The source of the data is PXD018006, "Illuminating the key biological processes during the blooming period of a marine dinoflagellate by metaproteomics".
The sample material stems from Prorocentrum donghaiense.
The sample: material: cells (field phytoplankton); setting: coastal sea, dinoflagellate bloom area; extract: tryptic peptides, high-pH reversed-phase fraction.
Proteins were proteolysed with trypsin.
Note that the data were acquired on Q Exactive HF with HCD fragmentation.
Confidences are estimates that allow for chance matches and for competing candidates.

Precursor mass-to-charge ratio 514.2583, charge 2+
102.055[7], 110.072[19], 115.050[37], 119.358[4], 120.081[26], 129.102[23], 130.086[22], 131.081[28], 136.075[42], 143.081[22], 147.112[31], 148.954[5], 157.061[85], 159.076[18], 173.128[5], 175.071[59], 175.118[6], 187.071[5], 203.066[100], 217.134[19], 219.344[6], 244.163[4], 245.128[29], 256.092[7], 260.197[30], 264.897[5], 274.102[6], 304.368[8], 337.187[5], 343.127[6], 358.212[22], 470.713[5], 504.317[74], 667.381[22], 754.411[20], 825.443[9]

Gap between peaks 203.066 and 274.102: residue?
The two peaks differ by 71.036; this matches alanine (A), residue mass 71.037.

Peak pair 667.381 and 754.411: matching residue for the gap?
They sit 87.030 apart, and that matches serine (S) (residue mass 87.032).

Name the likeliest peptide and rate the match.
SDASYPFLK
Probability correct: 99%

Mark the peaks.
203.066 b2
504.317 y4
175.071 a2
136.075 imm(Y)
147.112 y1
260.197 y2
245.128 internal-PF
131.081 internal-AS-CO
120.081 imm(F)
129.102 y1-H2O
130.086 y1-NH3
358.212 internal-PFL
667.381 y5
754.411 y6
217.134 internal-PF-CO
159.076 internal-AS
825.443 y7
256.092 b3-H2O
274.102 b3
343.127 b4-H2O
187.071 internal-DA

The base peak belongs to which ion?
m/z 203.066 is labelled b2, which refers to the first 2 residues (SD), charge 1+.